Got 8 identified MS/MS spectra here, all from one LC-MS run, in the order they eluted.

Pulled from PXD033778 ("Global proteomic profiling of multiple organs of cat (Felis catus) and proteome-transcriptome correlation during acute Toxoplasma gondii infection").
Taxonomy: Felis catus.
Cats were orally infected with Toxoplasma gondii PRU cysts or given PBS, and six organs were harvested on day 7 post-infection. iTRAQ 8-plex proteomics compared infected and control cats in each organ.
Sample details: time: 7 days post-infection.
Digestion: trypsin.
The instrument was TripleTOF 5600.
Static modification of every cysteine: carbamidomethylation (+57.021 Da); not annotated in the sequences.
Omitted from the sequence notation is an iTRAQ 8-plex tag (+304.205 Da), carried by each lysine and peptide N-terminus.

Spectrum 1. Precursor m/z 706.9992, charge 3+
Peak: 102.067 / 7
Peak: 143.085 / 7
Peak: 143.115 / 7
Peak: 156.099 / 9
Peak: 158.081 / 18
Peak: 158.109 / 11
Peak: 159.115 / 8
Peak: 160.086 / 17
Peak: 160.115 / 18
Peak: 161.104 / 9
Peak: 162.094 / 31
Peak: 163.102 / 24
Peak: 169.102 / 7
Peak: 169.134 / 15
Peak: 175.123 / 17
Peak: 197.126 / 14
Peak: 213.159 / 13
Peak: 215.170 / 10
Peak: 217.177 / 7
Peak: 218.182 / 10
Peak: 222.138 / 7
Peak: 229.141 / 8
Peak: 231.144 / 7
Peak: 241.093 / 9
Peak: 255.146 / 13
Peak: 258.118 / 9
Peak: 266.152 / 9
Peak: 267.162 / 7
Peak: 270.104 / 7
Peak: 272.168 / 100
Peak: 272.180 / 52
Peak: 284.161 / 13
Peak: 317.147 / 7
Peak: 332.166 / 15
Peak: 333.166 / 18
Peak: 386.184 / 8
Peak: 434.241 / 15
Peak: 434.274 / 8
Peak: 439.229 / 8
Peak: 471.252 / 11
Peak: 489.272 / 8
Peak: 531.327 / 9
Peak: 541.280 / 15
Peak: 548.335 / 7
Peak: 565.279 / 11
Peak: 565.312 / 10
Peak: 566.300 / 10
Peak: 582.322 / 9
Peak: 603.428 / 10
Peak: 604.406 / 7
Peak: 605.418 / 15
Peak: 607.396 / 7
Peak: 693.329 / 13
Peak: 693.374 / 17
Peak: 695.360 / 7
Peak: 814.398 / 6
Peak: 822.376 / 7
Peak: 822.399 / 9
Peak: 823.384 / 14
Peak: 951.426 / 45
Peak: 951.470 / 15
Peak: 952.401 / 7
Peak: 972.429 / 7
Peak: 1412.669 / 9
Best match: EMQEEPVSAGSEPGDPR (good, 90%)
Monoisotopic mass: 2117.9842 Da
Protein: Tankyrase 1-binding protein C-terminal domain-containing protein (TNKS1BP1, A0ABI7YJ91)
Residues the ladder does not order: E1-E4, P6-V7, S8-E12, P13-D15, P16-R17
Fragment assignments:
- 272.17: y_2
- 541.28: y_5
- 972.43: y_10
- 822.40: b_4
- 951.43: b_5
- 255.15: y_2-NH3
- 270.10: internal PGD

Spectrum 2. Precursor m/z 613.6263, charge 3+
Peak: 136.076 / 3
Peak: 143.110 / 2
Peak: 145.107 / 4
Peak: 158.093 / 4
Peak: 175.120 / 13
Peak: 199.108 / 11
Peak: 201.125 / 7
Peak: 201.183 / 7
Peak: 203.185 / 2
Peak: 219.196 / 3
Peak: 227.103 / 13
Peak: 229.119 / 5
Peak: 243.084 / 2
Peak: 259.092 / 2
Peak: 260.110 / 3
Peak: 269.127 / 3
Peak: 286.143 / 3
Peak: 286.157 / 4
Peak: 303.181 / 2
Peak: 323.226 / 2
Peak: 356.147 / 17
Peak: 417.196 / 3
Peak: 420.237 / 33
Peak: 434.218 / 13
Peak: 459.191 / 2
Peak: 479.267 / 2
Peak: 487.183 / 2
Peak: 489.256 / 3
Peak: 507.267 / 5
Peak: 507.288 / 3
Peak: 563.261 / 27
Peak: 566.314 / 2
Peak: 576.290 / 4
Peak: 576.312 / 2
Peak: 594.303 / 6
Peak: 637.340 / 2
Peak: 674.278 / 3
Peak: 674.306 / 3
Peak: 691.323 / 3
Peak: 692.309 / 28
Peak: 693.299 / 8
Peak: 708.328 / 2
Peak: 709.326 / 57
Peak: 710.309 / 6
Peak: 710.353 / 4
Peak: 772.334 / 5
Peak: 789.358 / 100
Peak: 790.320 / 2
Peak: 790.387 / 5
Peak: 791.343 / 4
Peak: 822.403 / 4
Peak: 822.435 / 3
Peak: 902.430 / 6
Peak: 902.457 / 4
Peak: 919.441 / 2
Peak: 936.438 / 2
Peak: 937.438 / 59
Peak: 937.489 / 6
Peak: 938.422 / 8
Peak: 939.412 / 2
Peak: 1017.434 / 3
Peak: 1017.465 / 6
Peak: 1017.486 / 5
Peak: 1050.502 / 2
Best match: DSSDIDLPEEMQR (firm, 99%)
Monoisotopic mass: 1837.8671 Da
Protein: Promyelocytic leukemia (PML, A0ABI7YN18)
Residues the ladder does not order: none
Fragment assignments:
- 175.12: y_1
- 303.18: y_2
- 434.22: y_3
- 563.26: y_4
- 692.31: y_5
- 789.36: y_6
- 902.43: y_7
- 1017.47: y_8
- 420.24: b_1
- 507.27: b_2
- 594.30: b_3
- 709.33: b_4
- 822.40: b_5
- 937.44: b_6
- 158.09: y_1-NH3
- 417.20: y_3-NH3
- 772.33: y_6-NH3
- 489.26: b_2-H2O
- 576.29: b_3-H2O
- 691.32: b_4-H2O
- 919.44: b_6-H2O
- 566.31: a_3
- 199.11: internal PE-CO
- 227.10: internal PE
- 229.12: internal DI
- 259.09: internal EE
- 356.15: internal PEE
- 487.18: internal PEEM

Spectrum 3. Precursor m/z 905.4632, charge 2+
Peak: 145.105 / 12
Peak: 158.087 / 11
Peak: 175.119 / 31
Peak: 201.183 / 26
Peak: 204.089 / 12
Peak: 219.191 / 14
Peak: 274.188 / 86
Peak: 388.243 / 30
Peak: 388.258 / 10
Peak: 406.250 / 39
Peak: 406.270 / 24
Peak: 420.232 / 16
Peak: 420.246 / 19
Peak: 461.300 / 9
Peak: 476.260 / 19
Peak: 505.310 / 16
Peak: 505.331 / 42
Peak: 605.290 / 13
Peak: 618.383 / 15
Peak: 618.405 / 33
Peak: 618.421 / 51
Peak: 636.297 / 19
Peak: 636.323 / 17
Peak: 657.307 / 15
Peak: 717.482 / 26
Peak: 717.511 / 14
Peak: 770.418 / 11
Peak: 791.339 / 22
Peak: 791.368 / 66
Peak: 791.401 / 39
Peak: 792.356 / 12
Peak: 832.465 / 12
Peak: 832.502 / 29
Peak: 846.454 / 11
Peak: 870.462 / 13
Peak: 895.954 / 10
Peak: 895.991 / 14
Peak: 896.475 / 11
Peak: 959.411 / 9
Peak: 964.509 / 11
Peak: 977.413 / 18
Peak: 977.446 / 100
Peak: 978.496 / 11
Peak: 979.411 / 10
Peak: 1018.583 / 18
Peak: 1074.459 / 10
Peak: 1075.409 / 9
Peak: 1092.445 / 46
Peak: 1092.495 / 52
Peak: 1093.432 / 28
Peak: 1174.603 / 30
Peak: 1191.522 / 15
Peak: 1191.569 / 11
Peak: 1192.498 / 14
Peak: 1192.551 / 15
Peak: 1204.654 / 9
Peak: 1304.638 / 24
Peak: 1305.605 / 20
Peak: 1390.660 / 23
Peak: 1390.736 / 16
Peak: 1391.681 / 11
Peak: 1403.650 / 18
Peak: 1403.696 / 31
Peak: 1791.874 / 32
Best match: DTDSLQSQIEDVR (good, 90%)
Monoisotopic mass: 1808.9059 Da
Protein: Microtubule actin crosslinking factor 1 (MACF1, A0ABI8AGN4)
Residues the ladder does not order: T2-D3, S4-D11
Fragment assignments:
- 175.12: y_1
- 274.19: y_2
- 1174.60: y_10
- 1390.66: y_12
- 420.25: b_1
- 636.32: b_3
- 1403.70: b_10-H2O

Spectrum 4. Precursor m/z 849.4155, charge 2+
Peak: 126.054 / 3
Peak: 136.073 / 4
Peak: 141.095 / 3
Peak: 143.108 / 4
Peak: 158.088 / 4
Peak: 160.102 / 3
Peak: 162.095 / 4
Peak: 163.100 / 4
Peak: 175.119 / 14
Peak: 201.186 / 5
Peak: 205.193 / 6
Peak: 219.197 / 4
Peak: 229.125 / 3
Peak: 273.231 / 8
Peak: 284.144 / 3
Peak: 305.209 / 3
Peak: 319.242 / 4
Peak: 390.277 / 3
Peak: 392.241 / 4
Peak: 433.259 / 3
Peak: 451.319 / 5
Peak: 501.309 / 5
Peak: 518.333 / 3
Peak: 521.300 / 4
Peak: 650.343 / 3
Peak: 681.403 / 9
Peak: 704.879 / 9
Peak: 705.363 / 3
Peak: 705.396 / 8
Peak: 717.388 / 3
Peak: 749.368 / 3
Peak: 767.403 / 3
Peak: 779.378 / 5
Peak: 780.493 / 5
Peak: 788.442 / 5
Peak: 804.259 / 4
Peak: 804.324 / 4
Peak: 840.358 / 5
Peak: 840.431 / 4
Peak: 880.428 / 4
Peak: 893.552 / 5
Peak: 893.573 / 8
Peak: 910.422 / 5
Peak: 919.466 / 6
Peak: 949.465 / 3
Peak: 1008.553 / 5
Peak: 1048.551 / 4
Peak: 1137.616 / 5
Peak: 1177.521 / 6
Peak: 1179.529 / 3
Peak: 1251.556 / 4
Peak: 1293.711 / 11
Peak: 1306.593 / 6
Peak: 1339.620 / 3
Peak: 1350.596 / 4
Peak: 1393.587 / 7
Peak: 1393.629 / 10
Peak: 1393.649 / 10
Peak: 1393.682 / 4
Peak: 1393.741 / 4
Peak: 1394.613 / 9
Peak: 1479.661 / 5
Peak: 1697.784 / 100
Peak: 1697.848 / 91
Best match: SEEEMASEAAALR (good, 90%)
Monoisotopic mass: 1696.8245 Da
Protein: Bis(5'-adenosyl)-triphosphatase (C20orf27, A0ABI7Y9K6)
Residues the ladder does not order: S7-E8, A11-L12
Fragment assignments:
- 175.12: y_1
- 501.31: y_5
- 717.39: y_7
- 919.47: y_9
- 1306.59: y_12
- 392.24: b_1
- 779.38: b_4
- 910.42: b_5
- 1339.62: b_10
- 1179.53: b_8-H2O
- 840.43: parent-H2O^2+

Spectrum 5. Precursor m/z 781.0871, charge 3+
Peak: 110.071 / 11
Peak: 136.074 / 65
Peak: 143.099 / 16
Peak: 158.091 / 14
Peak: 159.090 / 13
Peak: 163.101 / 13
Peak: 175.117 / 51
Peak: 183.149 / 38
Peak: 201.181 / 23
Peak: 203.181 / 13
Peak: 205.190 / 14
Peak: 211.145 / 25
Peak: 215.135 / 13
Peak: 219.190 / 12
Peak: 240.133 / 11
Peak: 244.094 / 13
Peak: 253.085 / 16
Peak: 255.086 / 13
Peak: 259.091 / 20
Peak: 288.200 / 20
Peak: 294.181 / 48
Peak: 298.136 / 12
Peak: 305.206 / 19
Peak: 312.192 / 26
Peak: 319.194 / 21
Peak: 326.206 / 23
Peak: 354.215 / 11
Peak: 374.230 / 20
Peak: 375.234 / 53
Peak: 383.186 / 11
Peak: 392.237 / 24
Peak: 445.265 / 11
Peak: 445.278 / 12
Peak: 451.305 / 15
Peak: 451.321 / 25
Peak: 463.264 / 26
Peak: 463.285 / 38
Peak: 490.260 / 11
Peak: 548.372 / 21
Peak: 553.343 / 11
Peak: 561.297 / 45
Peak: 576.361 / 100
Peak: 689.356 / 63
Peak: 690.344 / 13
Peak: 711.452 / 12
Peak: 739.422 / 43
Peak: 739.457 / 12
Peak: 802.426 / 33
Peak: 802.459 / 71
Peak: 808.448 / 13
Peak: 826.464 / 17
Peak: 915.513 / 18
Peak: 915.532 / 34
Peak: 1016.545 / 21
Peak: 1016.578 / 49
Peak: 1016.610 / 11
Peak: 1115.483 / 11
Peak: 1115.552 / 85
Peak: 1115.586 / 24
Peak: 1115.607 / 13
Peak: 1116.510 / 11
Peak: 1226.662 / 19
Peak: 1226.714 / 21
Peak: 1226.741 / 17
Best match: SALYSSSDPLTLLQADTVR (firm, 99%)
Monoisotopic mass: 2340.2480 Da
Protein: Sulfhydryl oxidase (QSOX1, A0ABI7WBG7)
Residues the ladder does not order: S1-A2, S6-D8, P9-L10, T17-V18
Fragment assignments:
- 175.12: y_1
- 375.23: y_3
- 490.26: y_4
- 561.30: y_5
- 689.36: y_6
- 915.53: y_8
- 1016.58: y_9
- 1226.71: y_11
- 463.29: b_2
- 576.36: b_3
- 739.42: b_4
- 826.46: b_5
- 1115.55: b_8
- 158.09: y_1-NH3
- 445.27: b_2-H2O
- 808.45: b_5-H2O
- 548.37: a_3
- 183.15: internal PL-CO
- 211.15: internal PL
- 294.18: internal PLT-H2O
- 312.19: internal PLT
- 136.07: imm Y

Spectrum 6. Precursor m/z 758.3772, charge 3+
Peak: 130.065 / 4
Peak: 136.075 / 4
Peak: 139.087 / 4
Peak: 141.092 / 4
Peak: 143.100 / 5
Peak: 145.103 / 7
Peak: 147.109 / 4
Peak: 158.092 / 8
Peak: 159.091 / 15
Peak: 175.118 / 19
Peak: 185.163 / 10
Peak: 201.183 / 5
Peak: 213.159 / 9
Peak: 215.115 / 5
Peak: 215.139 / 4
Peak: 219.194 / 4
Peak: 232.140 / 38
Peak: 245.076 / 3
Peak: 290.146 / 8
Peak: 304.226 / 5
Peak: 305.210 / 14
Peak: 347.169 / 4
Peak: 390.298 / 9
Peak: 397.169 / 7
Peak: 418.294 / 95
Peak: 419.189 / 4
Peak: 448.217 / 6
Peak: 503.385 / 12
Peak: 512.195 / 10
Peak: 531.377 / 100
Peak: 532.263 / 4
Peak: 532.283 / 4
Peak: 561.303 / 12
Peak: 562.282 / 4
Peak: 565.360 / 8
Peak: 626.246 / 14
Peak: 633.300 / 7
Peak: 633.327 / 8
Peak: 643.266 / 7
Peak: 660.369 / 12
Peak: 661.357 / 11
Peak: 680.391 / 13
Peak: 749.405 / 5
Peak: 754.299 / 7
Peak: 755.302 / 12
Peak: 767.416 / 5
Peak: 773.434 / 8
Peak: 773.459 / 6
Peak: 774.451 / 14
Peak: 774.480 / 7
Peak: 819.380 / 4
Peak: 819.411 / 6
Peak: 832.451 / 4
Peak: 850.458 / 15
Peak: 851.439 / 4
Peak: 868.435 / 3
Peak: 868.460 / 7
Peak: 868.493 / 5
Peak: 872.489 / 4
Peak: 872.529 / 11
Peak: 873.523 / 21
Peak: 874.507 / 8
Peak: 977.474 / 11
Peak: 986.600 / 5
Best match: LFDSTIADEGTWTLEDR (firm, 99%)
Monoisotopic mass: 2272.1166 Da
Protein: CS domain-containing protein (NUDCD2, A0ABI7WWW7)
Residues the ladder does not order: I6-E9, G10-T11
Fragment assignments:
- 175.12: y_1
- 290.15: y_2
- 419.19: y_3
- 532.26: y_4
- 633.33: y_5
- 819.41: y_6
- 977.47: y_8
- 418.29: b_1
- 565.36: b_2
- 680.39: b_3
- 767.42: b_4
- 868.46: b_5
- 158.09: y_1-NH3
- 749.41: b_4-H2O
- 850.46: b_5-H2O
- 390.30: a_1
- 159.09: imm W
- 305.21: intact tag

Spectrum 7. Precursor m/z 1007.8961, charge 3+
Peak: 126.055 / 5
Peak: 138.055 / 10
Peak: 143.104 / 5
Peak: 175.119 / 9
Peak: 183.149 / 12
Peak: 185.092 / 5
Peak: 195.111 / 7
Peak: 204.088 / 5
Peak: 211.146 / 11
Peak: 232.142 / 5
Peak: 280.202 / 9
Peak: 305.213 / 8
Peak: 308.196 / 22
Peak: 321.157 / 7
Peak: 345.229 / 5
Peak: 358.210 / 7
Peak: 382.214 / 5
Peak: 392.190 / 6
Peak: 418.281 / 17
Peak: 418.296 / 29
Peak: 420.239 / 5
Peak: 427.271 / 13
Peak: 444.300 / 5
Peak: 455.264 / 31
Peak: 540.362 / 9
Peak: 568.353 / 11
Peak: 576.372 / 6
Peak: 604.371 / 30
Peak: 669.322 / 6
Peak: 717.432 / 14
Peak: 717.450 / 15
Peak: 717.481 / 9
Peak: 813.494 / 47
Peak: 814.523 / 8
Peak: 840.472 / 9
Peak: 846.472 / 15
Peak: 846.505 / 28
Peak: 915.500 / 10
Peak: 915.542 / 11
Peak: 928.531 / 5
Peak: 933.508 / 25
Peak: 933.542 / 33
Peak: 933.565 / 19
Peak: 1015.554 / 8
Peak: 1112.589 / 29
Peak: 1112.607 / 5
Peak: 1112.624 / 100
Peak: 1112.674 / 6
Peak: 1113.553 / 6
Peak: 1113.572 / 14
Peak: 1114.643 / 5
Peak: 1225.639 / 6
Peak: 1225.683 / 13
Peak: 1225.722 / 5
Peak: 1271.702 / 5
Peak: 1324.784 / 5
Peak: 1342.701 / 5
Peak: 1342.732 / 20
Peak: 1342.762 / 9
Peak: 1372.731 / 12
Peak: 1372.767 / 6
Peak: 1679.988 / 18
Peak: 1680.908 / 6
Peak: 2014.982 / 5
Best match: LWLESPPGSAPPIFLPSDGQALVLGR (firm, 99%)
Monoisotopic mass: 3020.6642 Da
Protein: PNK FHA domain-containing protein (PNKP, A0ABI7Z854)
Residues the ladder does not order: P6-S9, P11-I13, G19-L22
Fragment assignments:
- 175.12: y_1
- 232.14: y_2
- 345.23: y_3
- 444.30: y_4
- 813.49: y_8
- 928.53: y_9
- 1015.55: y_10
- 1112.61: y_11
- 1225.68: y_12
- 1372.77: y_13
- 840.47: y_16^2+
- 418.30: b_1
- 604.37: b_2
- 717.45: b_3
- 846.51: b_4
- 933.54: b_5
- 1271.70: b_9
- 1342.73: b_10
- 427.27: y_4-NH3
- 915.54: b_5-H2O
- 576.37: a_2
- 308.20: internal PPI
- 358.21: internal PIF
- 455.26: internal PPIF
- 568.35: internal PPIFL
- 305.21: intact tag

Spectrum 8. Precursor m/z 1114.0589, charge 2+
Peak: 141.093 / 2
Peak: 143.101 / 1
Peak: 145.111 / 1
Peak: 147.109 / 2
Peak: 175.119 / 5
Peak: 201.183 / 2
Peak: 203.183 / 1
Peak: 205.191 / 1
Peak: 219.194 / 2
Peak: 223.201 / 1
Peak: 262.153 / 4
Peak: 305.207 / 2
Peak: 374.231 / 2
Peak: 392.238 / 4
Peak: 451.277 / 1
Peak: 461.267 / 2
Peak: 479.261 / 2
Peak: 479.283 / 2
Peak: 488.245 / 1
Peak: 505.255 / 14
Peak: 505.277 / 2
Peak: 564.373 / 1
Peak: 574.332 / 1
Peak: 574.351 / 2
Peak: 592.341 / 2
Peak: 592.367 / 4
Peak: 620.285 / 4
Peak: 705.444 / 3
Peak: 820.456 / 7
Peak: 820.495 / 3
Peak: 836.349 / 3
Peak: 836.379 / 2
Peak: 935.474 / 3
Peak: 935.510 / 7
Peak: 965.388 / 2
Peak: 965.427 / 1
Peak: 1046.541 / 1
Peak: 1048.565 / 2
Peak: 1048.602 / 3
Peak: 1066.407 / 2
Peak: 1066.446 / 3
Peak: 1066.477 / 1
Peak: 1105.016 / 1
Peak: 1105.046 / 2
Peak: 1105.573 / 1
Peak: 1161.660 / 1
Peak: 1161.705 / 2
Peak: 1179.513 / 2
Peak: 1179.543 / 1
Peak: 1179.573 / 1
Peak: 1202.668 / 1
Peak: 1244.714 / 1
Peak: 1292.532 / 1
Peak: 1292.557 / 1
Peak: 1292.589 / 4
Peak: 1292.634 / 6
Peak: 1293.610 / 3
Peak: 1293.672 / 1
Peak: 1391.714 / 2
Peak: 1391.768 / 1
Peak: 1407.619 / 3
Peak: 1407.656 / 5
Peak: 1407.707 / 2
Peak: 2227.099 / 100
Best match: SSLLDDLLTESEDMAQR (firm, 99%)
Monoisotopic mass: 2226.0992 Da
Residues the ladder does not order: S11-E12, M14-Q16
Fragment assignments:
- 175.12: y_1
- 505.26: y_4
- 620.29: y_5
- 836.35: y_7
- 965.39: y_8
- 1066.45: y_9
- 1179.54: y_10
- 1292.63: y_11
- 1407.66: y_12
- 392.24: b_1
- 479.28: b_2
- 592.37: b_3
- 705.44: b_4
- 820.46: b_5
- 935.51: b_6
- 1048.57: b_7
- 1161.66: b_8
- 1391.77: b_10
- 461.27: b_2-H2O
- 574.35: b_3-H2O
- 1244.71: b_9-H2O
- 451.28: a_2
- 564.37: a_3
- 1105.05: parent-H2O^2+
- 2227.10: parent